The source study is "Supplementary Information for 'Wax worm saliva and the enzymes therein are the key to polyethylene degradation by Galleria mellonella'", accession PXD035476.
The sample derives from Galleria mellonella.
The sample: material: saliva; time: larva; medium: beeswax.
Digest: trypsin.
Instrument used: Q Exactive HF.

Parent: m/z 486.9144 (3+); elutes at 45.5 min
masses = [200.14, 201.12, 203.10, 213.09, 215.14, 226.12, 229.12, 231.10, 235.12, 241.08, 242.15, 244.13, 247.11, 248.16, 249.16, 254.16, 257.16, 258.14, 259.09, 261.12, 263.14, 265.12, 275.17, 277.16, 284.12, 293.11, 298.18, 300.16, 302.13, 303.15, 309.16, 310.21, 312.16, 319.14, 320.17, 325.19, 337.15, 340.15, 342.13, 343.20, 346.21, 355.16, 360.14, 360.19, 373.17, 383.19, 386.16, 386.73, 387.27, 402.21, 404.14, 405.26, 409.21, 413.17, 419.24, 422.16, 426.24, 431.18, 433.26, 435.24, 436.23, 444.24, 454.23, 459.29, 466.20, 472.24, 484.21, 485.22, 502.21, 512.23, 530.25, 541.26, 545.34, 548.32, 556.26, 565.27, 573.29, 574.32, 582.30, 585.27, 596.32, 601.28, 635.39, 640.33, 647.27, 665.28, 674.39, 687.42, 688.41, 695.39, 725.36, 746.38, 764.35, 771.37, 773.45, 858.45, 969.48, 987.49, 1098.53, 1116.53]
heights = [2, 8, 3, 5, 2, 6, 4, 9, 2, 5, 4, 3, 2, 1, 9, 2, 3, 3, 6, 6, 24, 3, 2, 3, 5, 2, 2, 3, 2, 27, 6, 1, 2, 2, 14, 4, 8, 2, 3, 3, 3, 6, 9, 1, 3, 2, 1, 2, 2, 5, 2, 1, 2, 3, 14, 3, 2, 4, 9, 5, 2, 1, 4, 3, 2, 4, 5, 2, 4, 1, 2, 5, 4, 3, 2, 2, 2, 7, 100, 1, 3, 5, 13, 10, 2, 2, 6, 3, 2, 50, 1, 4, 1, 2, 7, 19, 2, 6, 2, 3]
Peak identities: {"582.30": "y4", "695.39": "y5", "263.14": "y2", "858.45": "y6", "320.17": "internal YR", "419.24": "y3", "360.14": "internal TEE", "231.10": "internal TE", "433.26": "internal LYR", "249.16": "internal YL-CO", "987.49": "y7", "259.09": "internal EE", "226.12": "internal AAT-H2O", "601.28": "b6", "284.12": "internal ATE-H2O", "213.09": "internal TE-H2O", "402.21": "y3-NH3", "241.08": "internal EE-H2O", "325.19": "b4-H2O", "454.23": "b5-H2O", "242.15": "b3", "431.18": "internal ATEE", "472.24": "b5", "342.13": "internal TEE-H2O", "203.10": "internal TE-CO", "244.13": "internal AAT", "1116.53": "y8", "596.32": "internal YLYR", "277.16": "internal YL", "343.20": "b4", "265.12": "internal EY-CO", "422.16": "internal EEY", "373.17": "internal AATE", "293.11": "internal EY", "254.16": "internal RP", "404.14": "internal EEY-H2O", "302.13": "internal ATE", "1098.53": "y8-H2O", "969.48": "y7-H2O", "444.24": "a5", "764.35": "b7"}
Proposed peptide: VAATEEYLYRPF
Match probability: 99%
PTMs: none; Calculated monoisotopic mass: 1457.7191 Da; Precursor error: +1.6 ppm; Matched intensity: 63%; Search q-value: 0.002; Protein: Apolipophorin isoform X1 (LOC113521068, A0A6J1X726); Taxon: Galleria mellonella; Measured neutral mass: 1457.721 Da; Specificity: one end was not made by the enzyme; Stretches of unproven order: V1-A3, P11-F12